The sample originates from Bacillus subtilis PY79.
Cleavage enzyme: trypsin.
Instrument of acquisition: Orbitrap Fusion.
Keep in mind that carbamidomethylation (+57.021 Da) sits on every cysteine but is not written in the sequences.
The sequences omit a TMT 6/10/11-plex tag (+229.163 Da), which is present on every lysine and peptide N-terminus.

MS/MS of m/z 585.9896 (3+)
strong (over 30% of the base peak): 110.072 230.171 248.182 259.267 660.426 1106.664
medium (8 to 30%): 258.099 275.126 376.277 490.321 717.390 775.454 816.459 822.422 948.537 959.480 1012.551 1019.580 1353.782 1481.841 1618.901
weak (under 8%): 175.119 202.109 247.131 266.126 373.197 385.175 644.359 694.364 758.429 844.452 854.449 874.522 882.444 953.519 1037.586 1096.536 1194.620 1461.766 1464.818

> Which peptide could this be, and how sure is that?
HHQSYVDGLNK - firm

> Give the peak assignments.
imm. H at 110.072 | y4 at 660.426 | intact tag at 230.171 | y5 at 775.454 | y1 at 376.277 | y2 at 490.321 | y7-H2O at 1019.580 | a5 at 854.449 | b7 at 1096.536 | y6 at 874.522 | y5-NH3 at 758.429 | y7 at 1037.586 | b5 at 882.444